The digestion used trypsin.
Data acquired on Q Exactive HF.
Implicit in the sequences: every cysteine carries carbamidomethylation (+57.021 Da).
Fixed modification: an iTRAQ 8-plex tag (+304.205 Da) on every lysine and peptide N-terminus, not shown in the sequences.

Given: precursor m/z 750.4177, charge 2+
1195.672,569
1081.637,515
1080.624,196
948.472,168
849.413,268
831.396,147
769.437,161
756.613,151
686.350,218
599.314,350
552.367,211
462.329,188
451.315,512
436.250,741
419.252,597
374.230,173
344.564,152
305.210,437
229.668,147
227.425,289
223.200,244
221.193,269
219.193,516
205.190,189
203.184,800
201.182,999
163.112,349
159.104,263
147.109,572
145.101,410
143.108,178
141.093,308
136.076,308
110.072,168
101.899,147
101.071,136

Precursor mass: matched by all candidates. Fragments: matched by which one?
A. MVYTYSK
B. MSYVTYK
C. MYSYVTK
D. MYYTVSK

Candidate C: MYSYVTK. For the b and y ions, the match counts are 2 for A, 3 for B, 7 for C and 3 for D.

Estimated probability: 99%
Ions assigned: 136.076 = immonium Y; 305.210 = intact tag; 436.250 = b1+; 451.315 = y1+; 552.367 = y2+; 599.314 = b2+; 686.350 = b3+; 831.396 = b4-H2O+; 849.413 = b4+; 948.472 = b5+